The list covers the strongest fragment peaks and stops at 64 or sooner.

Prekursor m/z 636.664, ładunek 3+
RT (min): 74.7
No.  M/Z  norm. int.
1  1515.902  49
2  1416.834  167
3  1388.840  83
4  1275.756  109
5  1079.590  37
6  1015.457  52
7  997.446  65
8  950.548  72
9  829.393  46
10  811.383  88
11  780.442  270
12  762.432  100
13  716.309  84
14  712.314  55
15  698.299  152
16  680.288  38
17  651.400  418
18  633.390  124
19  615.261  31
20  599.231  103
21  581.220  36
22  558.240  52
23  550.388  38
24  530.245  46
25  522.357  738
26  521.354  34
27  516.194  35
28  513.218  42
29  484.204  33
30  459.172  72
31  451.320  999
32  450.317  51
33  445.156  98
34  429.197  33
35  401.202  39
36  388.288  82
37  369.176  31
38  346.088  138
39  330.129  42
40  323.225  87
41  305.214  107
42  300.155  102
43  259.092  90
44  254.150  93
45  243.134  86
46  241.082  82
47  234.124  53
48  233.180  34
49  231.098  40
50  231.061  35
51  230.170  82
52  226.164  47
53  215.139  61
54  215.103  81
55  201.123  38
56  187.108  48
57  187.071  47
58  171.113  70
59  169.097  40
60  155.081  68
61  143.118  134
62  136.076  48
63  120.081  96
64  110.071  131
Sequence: VDDDLGTIEGLEEAK(+304.21) (almost certain, 99%)
Cleavages seen: 13 of 14
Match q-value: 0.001
Taxon: Rattus norvegicus
Residues the ladder does not order: V1-D2
Explained peaks:
| m/z | ion |
|---|---|
| 451.320 | y1 |
| 522.357 | y2 |
| 651.400 | y3 |
| 780.442 | y4 |
| 698.299 | b7-H2O |
| 346.088 | int(DDD) |
| 143.118 | int(LG-CO) |
| 633.390 | y3-H2O |
| 305.214 | tag ion |
| 300.155 | int(IEG) |
| 762.432 | y4-H2O |
| 445.156 | b4 |
| 259.092 | int(EE) |
| 811.383 | b8-H2O |
| 243.134 | int(IE) |
| 716.309 | b7 |
| 241.082 | int(EE-H2O) |
| 215.103 | b2 |
| 950.548 | y6 |
| 459.172 | int(DDDL) |
| 171.113 | int(LG) |
| 997.446 | b10-H2O |
| 215.139 | int(TI) |
| 1015.457 | b10 |
| 558.240 | b5 |
| 187.108 | a2 |
| 187.071 | int(EG) |
| 226.164 | y1^2+ |
| 530.245 | a5 |
| 829.393 | b8 |
| 330.129 | b3 |
| 231.098 | int(EE-CO) |
| 401.202 | int(GTIE) |
| 1079.590 | y7 |
| 231.061 | int(DD) |
| 429.197 | int(EGLE) |
| 615.261 | b6 |

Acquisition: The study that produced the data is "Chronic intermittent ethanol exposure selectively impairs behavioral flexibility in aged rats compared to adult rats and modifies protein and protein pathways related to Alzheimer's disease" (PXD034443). Organism(s): Rattus norvegicus. Sample conditions: material: hippocampus; time: young adult (8 weeks old at start); tmt mix: ethanol gavage and water gavage rats; fraction: 24. The proteins were cleaved with trypsin. Acquired on Q Exactive HF.